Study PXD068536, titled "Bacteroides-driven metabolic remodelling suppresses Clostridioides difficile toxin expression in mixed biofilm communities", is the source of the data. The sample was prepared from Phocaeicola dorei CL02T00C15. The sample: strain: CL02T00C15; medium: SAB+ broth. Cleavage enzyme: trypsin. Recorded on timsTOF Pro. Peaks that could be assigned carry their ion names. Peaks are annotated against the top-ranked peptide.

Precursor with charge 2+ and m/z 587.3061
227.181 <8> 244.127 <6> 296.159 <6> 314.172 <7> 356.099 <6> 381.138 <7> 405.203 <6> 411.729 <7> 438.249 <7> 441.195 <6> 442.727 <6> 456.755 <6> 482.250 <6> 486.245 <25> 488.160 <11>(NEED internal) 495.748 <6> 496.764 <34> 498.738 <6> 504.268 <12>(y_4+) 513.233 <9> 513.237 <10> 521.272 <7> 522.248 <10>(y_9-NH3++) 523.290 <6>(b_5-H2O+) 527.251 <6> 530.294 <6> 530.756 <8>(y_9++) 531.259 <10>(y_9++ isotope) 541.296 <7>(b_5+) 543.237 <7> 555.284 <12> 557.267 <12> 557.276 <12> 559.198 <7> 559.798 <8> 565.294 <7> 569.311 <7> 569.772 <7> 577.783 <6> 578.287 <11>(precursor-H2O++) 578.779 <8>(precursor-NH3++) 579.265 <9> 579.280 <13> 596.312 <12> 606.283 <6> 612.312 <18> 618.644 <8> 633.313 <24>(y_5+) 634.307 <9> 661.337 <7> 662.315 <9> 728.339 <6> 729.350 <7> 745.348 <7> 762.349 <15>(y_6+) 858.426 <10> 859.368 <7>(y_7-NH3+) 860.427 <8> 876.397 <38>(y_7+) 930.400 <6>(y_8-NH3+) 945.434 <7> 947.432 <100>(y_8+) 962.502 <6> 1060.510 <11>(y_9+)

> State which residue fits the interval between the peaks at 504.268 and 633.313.
Peak-to-peak difference 129.045; matches glutamate (E), residue mass 129.043.

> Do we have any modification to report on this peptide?
None.

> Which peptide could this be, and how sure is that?
  LLANEEDIEK	99%

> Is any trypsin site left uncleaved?
No missed sites.

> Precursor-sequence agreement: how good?
From the calculated m/z, 587.3035, an error of +4.4 ppm follows.

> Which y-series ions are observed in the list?
y4, y5, y6, y7, y8 and y9.